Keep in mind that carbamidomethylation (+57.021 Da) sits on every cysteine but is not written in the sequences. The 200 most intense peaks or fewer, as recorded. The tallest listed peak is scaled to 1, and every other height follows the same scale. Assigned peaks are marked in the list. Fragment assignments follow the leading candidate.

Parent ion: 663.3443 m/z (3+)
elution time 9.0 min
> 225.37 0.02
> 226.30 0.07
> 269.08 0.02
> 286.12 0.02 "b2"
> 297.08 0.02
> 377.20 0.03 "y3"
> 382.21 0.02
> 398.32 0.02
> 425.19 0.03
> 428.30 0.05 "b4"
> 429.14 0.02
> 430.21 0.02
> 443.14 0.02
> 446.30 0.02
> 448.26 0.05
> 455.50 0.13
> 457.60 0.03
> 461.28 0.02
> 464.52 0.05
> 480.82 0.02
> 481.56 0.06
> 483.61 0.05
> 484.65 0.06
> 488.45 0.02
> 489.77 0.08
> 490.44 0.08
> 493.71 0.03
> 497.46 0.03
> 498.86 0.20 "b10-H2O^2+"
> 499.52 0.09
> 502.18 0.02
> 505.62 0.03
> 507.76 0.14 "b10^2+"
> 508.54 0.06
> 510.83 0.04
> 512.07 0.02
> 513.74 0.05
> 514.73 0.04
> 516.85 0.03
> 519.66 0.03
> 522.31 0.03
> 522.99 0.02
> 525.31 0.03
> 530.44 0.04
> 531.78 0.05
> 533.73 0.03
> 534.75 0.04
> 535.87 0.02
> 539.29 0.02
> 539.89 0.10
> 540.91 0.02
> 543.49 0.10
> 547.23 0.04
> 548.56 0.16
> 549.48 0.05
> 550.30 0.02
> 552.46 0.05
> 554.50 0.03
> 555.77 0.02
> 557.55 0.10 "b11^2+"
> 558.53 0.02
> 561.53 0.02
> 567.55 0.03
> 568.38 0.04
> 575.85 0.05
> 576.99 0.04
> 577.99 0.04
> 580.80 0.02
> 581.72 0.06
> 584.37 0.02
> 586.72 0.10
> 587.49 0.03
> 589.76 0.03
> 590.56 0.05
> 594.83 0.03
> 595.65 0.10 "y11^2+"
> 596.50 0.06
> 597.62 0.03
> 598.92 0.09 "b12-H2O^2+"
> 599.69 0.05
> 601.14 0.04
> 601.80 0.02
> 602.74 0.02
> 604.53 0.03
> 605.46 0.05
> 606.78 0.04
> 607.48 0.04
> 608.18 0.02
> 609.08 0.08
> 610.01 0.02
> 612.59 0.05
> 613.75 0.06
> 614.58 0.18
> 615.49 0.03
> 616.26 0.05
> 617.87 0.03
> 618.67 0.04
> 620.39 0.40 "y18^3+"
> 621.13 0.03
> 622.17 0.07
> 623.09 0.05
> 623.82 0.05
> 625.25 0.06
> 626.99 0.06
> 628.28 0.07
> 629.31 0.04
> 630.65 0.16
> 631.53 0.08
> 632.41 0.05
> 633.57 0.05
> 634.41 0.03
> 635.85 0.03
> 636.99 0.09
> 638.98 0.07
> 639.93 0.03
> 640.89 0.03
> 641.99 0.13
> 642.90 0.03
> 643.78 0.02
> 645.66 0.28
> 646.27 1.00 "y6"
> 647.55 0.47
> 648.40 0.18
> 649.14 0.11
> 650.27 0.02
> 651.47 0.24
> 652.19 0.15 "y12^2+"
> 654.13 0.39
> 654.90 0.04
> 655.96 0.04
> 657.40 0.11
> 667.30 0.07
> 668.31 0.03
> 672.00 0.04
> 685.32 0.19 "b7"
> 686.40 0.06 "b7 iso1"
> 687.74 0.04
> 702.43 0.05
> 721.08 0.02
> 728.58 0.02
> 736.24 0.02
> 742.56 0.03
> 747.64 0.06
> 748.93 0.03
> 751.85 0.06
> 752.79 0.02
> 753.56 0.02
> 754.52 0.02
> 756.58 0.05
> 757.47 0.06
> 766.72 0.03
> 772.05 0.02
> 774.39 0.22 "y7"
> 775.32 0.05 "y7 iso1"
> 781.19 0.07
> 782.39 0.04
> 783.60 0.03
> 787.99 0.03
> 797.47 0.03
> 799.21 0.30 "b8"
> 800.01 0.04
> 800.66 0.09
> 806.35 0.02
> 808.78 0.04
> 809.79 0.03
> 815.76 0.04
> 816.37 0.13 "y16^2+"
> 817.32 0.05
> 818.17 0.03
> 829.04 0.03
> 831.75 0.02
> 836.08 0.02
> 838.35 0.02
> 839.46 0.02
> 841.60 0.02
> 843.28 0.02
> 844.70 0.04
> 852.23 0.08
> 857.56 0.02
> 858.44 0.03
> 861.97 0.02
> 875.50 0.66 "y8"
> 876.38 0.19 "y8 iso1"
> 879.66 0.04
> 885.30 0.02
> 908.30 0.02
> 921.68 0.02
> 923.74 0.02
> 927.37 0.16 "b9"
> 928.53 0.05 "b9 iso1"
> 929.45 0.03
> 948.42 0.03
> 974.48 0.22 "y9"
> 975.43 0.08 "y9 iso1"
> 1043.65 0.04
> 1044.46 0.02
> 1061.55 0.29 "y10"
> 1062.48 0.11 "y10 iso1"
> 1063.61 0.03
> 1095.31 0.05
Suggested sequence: ERAAS[Formyl]AANKSVTQPTATTR
Probability correct: 85%
Error: +1.4 ppm; Cleavages seen: 12 of 18; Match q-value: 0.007; Protein match: Lipoprotein (lp_1812, F9UPF5); Location: 70-88; Taxon: Lactiplantibacillus plantarum; Observed mass: 1987.011 Da; Residues whose order the peaks leave open: S5-A7, P14-A16, T17-R19

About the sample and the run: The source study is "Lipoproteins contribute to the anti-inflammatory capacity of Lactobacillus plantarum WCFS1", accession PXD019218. The sample was obtained from Lactiplantibacillus plantarum WCFS1. Culture supernatant proteins TCA-precipitated, SDS-PAGE, five gel slices per sample, in-gel trypsin digestion, C18 cleanup, nanoLC (EASY-nLC) on LTQ Orbitrap XL, label-free quantitation. Sample details: strain: WCFS1; material: culture supernatant proteins; medium: chemically defined medium; extract: TCA precipitation, SDS-PAGE gel slices; genotype: lgt deletion mutant; fraction: gel slice 5. Protease: trypsin. The peptide ions were fragmented by CID. Fragment masses are of low resolution, good to about 0.5 m/z.